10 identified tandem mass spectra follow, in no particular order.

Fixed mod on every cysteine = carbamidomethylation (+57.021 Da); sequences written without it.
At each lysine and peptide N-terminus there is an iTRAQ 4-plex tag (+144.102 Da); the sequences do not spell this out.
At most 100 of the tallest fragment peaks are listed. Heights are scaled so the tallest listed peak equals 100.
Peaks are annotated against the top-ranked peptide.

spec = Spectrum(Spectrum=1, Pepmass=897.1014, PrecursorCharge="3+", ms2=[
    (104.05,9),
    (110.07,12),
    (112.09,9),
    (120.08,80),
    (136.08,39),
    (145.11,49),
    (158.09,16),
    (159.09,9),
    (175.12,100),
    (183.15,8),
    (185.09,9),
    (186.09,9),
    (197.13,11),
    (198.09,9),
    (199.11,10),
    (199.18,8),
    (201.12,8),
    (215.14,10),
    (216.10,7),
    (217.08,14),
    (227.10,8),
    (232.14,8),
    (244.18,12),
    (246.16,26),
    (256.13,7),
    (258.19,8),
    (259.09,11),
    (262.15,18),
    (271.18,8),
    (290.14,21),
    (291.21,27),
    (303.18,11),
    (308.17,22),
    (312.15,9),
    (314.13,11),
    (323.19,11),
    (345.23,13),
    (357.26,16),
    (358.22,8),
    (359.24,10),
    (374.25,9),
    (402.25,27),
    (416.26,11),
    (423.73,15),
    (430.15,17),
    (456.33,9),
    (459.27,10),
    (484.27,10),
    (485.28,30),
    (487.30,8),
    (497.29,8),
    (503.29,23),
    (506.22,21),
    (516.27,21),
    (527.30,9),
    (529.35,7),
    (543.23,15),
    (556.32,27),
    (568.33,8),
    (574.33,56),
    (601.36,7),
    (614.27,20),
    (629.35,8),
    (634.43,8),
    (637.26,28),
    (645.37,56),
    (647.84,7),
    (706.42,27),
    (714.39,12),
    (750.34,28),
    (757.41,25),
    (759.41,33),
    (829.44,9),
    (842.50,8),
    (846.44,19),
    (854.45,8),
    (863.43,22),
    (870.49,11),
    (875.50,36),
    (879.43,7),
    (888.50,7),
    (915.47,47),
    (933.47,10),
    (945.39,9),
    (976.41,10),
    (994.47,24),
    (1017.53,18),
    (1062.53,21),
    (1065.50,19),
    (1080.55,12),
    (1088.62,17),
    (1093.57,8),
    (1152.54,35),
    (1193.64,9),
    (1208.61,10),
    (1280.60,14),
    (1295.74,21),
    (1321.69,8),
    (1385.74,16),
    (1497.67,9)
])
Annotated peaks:
- 175.12: y1
- 290.14: y2
- 506.22: y4
- 637.26: y5
- 750.34: y6
- 863.43: y7
- 994.47: y8
- 1065.50: y9
- 1152.54: y10
- 1280.60: y12
- 303.18: b2
- 402.25: b3
- 503.29: b4
- 574.33: b5
- 645.37: b6
- 759.41: b7
- 846.44: b8
- 933.47: b9
- 1080.55: b10
- 1193.64: b11
- 158.09: y1-NH3
- 485.28: b4-H2O
- 556.32: b5-H2O
- 915.47: b9-H2O
- 1062.53: b10-H2O
- 374.25: a3
- 186.09: int(AN)
- 197.13: int(LT-H2O)
- 198.09: int(GAS-H2O)
- 201.12: int(TV)
- 215.14: int(LT)
- 216.10: int(GAS)
- 217.08: int(TD)
- 104.05: imm(M)
- 112.09: imm(R-NH3)
- 120.08: imm(F)
- 145.11: intact tag
Best hit: GTVTAANSSFLTDGASAMLIMSEDR
Reliability: near certain
Precursor mass error: -1.2 ppm
Cleavages seen: 20 of 24
Precursor neutral mass: 2688.282 Da
Order taken from the database: G1-T2, T12-D13, G14-A15, S22-E23

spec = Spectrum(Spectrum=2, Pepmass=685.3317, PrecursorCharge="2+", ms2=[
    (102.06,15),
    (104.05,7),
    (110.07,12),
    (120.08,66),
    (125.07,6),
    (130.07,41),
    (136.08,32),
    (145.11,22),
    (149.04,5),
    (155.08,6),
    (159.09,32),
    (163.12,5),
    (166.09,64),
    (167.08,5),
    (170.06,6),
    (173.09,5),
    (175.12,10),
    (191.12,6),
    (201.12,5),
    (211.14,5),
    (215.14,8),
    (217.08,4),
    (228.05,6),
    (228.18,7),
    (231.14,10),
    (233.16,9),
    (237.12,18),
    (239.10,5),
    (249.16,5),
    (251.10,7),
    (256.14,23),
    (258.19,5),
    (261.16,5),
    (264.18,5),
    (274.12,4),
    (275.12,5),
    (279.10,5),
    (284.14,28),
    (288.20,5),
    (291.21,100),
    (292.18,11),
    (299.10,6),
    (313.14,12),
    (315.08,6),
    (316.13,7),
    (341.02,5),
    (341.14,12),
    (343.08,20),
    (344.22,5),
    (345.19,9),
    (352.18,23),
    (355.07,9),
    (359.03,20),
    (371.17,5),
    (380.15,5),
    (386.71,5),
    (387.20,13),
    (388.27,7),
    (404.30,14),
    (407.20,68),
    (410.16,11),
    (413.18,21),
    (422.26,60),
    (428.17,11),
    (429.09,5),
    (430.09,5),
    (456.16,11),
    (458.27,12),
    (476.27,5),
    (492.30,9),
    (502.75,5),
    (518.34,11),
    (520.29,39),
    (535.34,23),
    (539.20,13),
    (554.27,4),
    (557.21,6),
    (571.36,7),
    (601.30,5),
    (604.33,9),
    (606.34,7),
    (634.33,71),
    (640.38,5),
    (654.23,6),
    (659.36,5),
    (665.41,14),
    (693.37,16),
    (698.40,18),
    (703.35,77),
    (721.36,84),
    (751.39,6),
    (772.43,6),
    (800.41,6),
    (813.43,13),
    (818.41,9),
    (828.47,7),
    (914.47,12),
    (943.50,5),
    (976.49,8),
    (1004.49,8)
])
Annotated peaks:
- 166.09: y1
- 237.12: y2
- 292.18: b1
- 407.20: b2
- 520.29: b3
- 634.33: b4
- 721.36: b5
- 818.41: b6
- 1004.49: b7
- 703.35: b5-H2O
- 800.41: b6-H2O
- 264.18: a1
- 492.30: a3
- 606.34: a4
- 693.37: a5
- 976.49: a7
- 371.17: int(SPW)
- 413.18: int(PWE)
- 102.06: imm(E)
- 120.08: imm(F)
- 159.09: imm(W)
- 145.11: intact tag
Best hit: FDLNSPWEAF
Reliability: near certain
Precursor mass error: +1.2 ppm
Cleavages seen: 9 of 9
Precursor neutral mass: 1368.649 Da
Order taken from the database: none

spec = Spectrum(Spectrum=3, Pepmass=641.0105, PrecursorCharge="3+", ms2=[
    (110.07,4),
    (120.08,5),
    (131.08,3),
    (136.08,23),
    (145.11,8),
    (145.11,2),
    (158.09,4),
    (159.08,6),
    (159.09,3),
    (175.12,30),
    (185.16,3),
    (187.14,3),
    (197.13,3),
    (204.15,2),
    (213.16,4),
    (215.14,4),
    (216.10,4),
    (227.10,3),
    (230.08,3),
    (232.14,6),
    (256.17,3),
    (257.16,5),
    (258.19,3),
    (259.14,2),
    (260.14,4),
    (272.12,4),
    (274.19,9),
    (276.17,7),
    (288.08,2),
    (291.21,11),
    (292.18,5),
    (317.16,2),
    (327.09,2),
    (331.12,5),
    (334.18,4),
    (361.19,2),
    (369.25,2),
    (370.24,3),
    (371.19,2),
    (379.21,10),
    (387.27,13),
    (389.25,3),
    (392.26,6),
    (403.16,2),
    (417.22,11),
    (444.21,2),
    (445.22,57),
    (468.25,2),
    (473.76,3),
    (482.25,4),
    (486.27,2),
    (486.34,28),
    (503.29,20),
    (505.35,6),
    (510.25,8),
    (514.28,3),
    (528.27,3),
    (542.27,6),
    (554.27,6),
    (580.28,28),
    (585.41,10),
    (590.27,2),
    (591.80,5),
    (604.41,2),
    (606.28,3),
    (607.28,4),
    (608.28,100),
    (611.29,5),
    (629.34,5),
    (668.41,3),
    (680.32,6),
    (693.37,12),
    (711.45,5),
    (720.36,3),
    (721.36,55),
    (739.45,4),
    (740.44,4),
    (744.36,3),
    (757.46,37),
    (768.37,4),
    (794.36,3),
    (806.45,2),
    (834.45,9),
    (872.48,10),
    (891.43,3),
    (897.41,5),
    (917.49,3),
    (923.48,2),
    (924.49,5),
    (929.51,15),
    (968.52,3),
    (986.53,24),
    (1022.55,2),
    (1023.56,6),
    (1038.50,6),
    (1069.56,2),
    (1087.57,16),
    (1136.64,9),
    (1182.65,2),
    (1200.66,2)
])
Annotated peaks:
- 175.12: y1
- 274.19: y2
- 387.27: y3
- 486.34: y4
- 585.41: y5
- 757.46: y7
- 872.48: y8
- 929.51: y9
- 986.53: y10
- 1087.57: y11
- 1200.66: y12
- 260.14: b1
- 317.16: b2
- 445.22: b3
- 608.28: b4
- 721.36: b5
- 834.45: b6
- 158.09: y1-NH3
- 257.16: y2-NH3
- 370.24: y3-NH3
- 740.44: y7-NH3
- 968.52: y10-H2O
- 1069.56: y11-H2O
- 1182.65: y12-H2O
- 590.27: b4-H2O
- 917.49: b7-H2O
- 232.14: a1
- 417.22: a3
- 580.28: a4
- 693.37: a5
- 806.45: a6
- 131.08: int(TG-CO)
- 159.08: int(TG)
- 185.16: int(VI-CO)
- 187.14: int(LT-CO)
- 197.13: int(LT-H2O)
- 213.16: int(VI)
- 215.14: int(LT)
- 216.10: int(TGG)
- 230.08: int(GGD)
- 256.17: int(GVV)
- 272.12: int(N[+0.9840]GV)
- 288.08: int(GDN[+0.9840])
- 331.12: int(TGGD)
- 369.25: int(GVVI)
- 371.19: int(N[+0.9840]GVV)
- 136.08: imm(Y)
- 145.11: intact tag
Best hit: DGQYLLTGGDN[+0.9840]GVVIVR
Reliability: very likely
Precursor mass error: +1.2 ppm
Cleavages seen: 15 of 16
Precursor neutral mass: 1920.010 Da
Order taken from the database: N11-G12

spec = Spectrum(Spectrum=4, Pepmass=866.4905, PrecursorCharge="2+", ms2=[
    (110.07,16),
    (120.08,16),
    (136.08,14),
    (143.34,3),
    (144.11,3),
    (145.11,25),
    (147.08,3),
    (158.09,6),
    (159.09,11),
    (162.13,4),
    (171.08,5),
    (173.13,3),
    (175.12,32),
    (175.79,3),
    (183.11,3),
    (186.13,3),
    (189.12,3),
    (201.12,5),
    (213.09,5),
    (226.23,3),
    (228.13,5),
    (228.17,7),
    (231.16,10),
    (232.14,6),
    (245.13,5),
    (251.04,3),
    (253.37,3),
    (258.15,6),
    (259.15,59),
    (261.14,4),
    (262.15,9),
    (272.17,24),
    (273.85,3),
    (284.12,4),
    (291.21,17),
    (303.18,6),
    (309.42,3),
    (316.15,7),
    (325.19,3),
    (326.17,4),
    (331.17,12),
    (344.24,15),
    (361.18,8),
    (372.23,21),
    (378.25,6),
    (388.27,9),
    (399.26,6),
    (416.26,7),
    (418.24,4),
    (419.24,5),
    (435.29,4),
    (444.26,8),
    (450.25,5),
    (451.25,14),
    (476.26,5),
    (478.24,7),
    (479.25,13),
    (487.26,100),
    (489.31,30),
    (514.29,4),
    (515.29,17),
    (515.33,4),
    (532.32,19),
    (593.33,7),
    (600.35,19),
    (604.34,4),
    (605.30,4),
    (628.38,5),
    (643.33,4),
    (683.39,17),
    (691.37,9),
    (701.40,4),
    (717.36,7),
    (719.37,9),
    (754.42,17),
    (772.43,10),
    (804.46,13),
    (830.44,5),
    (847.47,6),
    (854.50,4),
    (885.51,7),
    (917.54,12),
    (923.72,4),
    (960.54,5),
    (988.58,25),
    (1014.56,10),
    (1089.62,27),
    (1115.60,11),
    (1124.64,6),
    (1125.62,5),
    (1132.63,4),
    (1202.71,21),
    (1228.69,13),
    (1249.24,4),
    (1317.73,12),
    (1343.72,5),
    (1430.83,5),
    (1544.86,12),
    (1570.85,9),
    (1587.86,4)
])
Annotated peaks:
- 175.12: y1
- 262.15: y2
- 419.24: y3
- 532.32: y4
- 847.47: y7
- 960.54: y8
- 1132.63: y10
- 259.15: b1
- 372.23: b2
- 487.26: b3
- 600.35: b4
- 701.40: b5
- 772.43: b6
- 885.51: b7
- 158.09: y1-NH3
- 245.13: y2-NH3
- 515.29: y4-NH3
- 717.36: y6-NH3
- 830.44: y7-NH3
- 1014.56: y9-NH3
- 1115.60: y10-NH3
- 1228.69: y11-NH3
- 1343.72: y12-NH3
- 683.39: b5-H2O
- 754.42: b6-H2O
- 231.16: a1
- 344.24: a2
- 173.13: int(IS-CO)
- 183.11: int(IS-H2O)
- 201.12: int(IS)
- 316.15: int(ISD)
- 399.26: int(LTAI)
- 145.11: intact tag
Best hit: NIDLTAIISDLR[+0.9840]SR
Reliability: very likely
Precursor mass error: +0.9 ppm
Cleavages seen: 11 of 13
Precursor neutral mass: 1730.966 Da
Order taken from the database: I8-D10

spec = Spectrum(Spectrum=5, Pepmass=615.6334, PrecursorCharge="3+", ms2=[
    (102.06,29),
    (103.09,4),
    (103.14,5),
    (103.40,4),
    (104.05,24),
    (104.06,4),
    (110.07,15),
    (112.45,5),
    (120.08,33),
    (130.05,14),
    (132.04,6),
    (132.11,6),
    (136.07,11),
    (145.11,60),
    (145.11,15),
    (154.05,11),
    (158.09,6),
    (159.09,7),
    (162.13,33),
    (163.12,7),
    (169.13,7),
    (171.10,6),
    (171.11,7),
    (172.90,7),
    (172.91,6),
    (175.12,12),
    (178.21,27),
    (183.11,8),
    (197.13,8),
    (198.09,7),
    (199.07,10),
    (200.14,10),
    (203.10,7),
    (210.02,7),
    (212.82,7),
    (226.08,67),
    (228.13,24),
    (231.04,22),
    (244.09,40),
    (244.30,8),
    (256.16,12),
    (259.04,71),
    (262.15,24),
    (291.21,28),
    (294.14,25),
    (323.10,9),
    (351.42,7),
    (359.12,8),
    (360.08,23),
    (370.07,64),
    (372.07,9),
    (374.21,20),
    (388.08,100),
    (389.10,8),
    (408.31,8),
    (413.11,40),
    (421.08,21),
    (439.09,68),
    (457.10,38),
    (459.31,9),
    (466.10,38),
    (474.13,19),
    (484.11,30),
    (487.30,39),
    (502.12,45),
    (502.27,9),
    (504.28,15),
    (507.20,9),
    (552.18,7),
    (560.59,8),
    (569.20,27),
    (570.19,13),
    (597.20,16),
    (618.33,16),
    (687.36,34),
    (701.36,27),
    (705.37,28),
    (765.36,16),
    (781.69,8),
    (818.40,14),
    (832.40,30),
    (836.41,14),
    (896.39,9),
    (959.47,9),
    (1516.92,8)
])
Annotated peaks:
- 175.12: y1
- 262.15: y2
- 504.28: y4
- 765.36: y6
- 896.39: y7
- 374.21: b2
- 487.30: b3
- 618.33: b4
- 705.37: b5
- 836.41: b6
- 158.09: y1-NH3
- 701.36: y6-CH4SO
- 832.40: y7-CH4SO
- 687.36: b5-H2O
- 818.40: b6-H2O
- 459.31: a3
- 102.06: imm(E)
- 104.05: imm(M)
- 145.11: intact tag
Best hit: TQLMSMLMM[+15.9949]NLESR
Reliability: very likely
Other possibilities: TQLMSMLM[+15.9949]MNLESR, long shot
The fragments leave the site open.
Precursor mass error: -0.1 ppm
Cleavages seen: 10 of 13
Precursor neutral mass: 1843.878 Da
Order taken from the database: T1-Q2, M9-N10, L11-E12

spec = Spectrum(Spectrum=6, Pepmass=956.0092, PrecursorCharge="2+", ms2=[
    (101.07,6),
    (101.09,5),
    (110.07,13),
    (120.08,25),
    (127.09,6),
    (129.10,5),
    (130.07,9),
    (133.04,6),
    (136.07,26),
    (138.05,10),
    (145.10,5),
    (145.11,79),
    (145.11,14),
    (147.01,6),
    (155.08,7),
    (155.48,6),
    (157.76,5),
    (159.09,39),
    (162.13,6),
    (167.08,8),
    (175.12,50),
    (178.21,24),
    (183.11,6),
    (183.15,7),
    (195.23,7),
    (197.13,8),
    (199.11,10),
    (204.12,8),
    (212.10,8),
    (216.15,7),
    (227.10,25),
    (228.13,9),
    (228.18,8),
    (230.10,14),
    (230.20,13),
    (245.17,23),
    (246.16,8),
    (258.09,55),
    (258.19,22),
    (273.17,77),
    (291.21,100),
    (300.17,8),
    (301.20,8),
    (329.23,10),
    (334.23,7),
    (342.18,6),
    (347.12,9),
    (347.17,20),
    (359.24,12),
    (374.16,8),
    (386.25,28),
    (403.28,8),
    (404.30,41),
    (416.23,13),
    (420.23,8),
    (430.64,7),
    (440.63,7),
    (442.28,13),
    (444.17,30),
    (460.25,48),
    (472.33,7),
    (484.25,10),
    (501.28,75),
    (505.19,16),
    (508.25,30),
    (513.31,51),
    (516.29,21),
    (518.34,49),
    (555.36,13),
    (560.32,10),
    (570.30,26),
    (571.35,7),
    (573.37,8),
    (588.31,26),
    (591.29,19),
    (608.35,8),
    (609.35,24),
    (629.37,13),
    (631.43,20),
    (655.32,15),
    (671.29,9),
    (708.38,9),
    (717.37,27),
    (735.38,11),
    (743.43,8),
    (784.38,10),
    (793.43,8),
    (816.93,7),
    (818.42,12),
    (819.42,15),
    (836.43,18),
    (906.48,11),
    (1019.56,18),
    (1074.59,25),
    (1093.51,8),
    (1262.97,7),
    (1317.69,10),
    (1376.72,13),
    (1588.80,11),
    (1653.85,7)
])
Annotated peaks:
- 291.21: y1
- 404.30: y2
- 518.34: y3
- 631.43: y4
- 1074.59: y7
- 273.17: b1
- 386.25: b2
- 501.28: b3
- 588.31: b4
- 735.38: b5
- 836.43: b6
- 1093.51: b8
- 484.25: b3-NH3
- 570.30: b4-H2O
- 717.37: b5-H2O
- 818.42: b6-H2O
- 245.17: a1
- 560.32: a4
- 444.17: int(PCW)
- 671.29: int(PCWLN)
- 101.07: imm(Q)
- 120.08: imm(F)
- 133.04: imm(C(cam))
- 159.09: imm(W)
- 145.11: intact tag
- 819.42: b6-H2O isotope
Best hit: QLDSFTPCWLNLK via the M+1 peak
Reliability: near certain
Cleavages seen: 11 of 12
Precursor neutral mass: 1910.004 Da (M+1 peak)
Order taken from the database: P7-C8

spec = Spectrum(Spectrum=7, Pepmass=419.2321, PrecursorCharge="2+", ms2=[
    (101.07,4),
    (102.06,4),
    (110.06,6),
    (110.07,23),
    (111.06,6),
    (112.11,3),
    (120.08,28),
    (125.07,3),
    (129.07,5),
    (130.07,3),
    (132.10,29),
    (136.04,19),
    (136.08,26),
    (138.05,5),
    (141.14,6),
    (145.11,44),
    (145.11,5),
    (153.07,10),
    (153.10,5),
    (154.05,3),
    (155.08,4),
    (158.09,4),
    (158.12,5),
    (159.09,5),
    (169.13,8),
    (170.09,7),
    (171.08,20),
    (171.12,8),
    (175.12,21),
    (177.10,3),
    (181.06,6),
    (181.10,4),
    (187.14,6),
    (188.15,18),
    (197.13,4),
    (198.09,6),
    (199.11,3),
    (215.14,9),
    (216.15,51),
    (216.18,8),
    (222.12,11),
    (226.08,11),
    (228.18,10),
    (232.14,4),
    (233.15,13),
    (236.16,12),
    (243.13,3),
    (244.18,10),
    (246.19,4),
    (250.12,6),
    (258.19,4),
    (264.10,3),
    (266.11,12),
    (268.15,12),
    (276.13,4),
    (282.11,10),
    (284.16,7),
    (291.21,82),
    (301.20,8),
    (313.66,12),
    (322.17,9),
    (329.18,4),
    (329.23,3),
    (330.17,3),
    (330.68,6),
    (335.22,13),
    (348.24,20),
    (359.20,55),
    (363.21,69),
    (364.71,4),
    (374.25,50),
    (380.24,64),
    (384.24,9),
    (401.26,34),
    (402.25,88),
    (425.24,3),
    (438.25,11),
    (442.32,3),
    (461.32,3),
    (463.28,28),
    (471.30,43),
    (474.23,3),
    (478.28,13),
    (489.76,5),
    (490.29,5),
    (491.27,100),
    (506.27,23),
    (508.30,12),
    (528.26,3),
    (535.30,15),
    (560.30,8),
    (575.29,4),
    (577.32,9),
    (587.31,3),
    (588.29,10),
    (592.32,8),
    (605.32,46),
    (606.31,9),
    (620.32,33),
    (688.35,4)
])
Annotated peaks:
- 175.12: y1
- 232.14: y2
- 474.23: y5
- 216.15: b1
- 363.21: b2
- 605.32: b5
- 158.09: y1-NH3
- 587.31: b5-H2O
- 588.29: b5-NH3
- 188.15: a1
- 335.22: a2
- 577.32: a5
- 101.07: imm(Q)
- 120.08: imm(F)
- 145.11: intact tag
Best hit: AFGQGGR via the M+1 peak
Reliability: very likely
Cleavages seen: 4 of 6
Precursor neutral mass: 836.450 Da (M+1 peak)
Order taken from the database: G3-G5

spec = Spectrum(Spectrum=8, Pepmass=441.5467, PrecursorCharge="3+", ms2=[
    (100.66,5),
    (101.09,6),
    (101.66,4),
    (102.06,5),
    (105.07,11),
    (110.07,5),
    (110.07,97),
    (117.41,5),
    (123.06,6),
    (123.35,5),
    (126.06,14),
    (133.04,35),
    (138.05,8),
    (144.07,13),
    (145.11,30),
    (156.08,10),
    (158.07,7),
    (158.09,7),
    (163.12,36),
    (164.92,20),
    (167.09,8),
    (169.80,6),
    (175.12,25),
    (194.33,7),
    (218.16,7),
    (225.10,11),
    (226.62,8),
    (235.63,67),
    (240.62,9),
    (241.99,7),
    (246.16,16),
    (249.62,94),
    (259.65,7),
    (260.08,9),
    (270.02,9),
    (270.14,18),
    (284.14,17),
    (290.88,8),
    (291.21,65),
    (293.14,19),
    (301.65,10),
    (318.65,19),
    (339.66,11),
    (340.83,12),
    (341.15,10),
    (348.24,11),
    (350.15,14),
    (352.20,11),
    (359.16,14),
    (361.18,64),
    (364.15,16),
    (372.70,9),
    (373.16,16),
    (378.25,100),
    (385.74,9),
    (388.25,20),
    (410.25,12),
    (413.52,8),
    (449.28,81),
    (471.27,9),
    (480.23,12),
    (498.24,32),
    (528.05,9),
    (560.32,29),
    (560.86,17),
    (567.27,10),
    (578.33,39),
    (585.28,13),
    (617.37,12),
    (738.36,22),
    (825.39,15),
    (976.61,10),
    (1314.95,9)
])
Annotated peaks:
- 291.21: y1
- 378.25: y2
- 449.28: y3
- 578.33: y4
- 738.36: y5
- 825.39: y6
- 246.16: b1
- 361.18: b2
- 498.24: b3
- 249.62: b3++
- 585.28: b4
- 293.14: b4++
- 373.16: b5++
- 560.32: y4-H2O
- 480.23: b3-H2O
- 240.62: b3-H2O++
- 567.27: b4-H2O
- 284.14: b4-H2O++
- 364.15: b5-H2O++
- 218.16: a1
- 225.10: int(HS)
- 102.06: imm(E)
- 110.07: imm(H)
- 133.04: imm(C(cam))
- 145.11: intact tag
Best hit: TDHSCEASK
Reliability: near certain
Precursor mass error: +0.5 ppm
Cleavages seen: 8 of 8
Precursor neutral mass: 1321.618 Da
Order taken from the database: none

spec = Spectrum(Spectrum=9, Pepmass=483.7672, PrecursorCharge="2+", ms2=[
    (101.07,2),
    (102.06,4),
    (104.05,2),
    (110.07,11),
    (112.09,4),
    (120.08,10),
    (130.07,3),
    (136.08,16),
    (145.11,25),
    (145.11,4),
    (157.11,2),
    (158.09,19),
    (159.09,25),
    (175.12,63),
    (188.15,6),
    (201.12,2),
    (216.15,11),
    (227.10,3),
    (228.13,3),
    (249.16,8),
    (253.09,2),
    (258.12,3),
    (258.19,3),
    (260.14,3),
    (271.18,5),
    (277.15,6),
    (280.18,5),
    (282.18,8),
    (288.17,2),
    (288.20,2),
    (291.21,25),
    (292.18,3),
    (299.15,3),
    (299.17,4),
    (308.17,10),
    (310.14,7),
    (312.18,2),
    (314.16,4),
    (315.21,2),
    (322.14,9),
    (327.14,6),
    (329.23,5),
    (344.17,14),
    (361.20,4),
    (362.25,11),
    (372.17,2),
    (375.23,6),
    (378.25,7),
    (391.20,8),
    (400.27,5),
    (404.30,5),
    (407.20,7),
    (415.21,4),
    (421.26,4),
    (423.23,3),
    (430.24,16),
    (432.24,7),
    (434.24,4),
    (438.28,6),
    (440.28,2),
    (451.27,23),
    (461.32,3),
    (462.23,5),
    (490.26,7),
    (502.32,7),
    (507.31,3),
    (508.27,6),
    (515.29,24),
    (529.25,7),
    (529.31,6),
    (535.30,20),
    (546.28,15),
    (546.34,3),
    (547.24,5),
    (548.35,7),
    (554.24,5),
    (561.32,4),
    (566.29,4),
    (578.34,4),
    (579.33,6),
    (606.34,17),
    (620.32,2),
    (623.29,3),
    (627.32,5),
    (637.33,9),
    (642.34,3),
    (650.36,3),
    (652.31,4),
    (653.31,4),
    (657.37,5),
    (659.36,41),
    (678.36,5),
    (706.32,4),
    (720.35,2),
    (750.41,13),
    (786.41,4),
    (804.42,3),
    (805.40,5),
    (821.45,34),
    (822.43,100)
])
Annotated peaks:
- 175.12: y1
- 361.20: y2
- 432.24: y3
- 546.28: y5
- 659.36: y6
- 308.17: b1
- 421.26: b2
- 535.30: b4
- 606.34: b5
- 157.11: y1-H2O
- 158.09: y1-NH3
- 344.17: y2-NH3
- 415.21: y3-NH3
- 529.25: y5-NH3
- 642.34: y6-NH3
- 280.18: a1
- 507.31: a4
- 578.34: a5
- 228.13: int(LGG)
- 299.17: int(LGGA)
- 372.17: int(GGAW)
- 112.09: imm(R-NH3)
- 136.08: imm(Y)
- 159.09: imm(W)
- 145.11: intact tag
Best hit: YLGGAWR
Reliability: very likely
Precursor mass error: -0.7 ppm
Cleavages seen: 5 of 6
Precursor neutral mass: 965.520 Da
Order taken from the database: none

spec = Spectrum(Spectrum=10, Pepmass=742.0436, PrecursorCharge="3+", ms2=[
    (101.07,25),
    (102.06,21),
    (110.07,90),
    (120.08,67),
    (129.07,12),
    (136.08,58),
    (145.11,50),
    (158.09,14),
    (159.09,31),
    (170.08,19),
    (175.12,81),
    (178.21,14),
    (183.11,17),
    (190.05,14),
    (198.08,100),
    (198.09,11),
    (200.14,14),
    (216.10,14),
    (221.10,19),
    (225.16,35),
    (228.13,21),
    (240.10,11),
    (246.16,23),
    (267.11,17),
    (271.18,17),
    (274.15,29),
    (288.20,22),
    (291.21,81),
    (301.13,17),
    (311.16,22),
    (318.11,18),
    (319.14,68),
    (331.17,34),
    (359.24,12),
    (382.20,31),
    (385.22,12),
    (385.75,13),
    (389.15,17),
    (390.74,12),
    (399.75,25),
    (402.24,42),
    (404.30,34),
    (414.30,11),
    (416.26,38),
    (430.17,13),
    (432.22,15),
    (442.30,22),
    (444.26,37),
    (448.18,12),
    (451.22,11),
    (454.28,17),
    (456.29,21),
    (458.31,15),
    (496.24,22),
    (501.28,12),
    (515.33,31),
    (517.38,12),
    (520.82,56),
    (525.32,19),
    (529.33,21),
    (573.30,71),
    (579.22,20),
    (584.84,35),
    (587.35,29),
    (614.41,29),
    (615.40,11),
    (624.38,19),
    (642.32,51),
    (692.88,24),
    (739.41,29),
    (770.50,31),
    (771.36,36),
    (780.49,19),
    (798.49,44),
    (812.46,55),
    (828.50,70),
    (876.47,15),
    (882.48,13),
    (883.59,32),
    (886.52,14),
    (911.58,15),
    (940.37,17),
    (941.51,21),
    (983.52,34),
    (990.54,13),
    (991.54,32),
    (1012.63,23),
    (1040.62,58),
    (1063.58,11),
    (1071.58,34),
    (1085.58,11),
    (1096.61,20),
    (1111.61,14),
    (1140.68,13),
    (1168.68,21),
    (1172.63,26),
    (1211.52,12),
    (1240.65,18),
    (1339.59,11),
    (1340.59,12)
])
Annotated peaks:
- 319.14: y2
- 448.18: y3
- 579.22: y4
- 414.30: b2
- 798.49: b6
- 399.75: b6++
- 911.58: b7
- 456.29: b7++
- 1040.62: b8
- 520.82: b8++
- 1168.68: b9
- 584.84: b9++
- 301.13: y2-H2O
- 430.17: y3-H2O
- 780.49: b6-H2O
- 390.74: b6-H2O++
- 770.50: a6
- 883.59: a7
- 1012.63: a8
- 1140.68: a9
- 454.28: int(RPIS)
- 101.07: imm(Q)
- 102.06: imm(E)
- 110.07: imm(H)
- 136.08: imm(Y)
- 145.11: intact tag
Best hit: IRPISSIEQVQSYMEHY
Reliability: near certain
Precursor mass error: -1.2 ppm
Cleavages seen: 8 of 16
Precursor neutral mass: 2223.109 Da
Order taken from the database: I1-R2, P3-S6, V10-Y13, H16-Y17

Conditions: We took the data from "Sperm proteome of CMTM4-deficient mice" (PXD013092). organism=Mus musculus. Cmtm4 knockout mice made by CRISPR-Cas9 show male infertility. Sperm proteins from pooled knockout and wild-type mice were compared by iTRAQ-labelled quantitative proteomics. The sample: material: sperm; itraq mix: Cmtm4 knockout and wild type. The peptides come from proteins digested with trypsin. What were the spectra measured on? Q Exactive.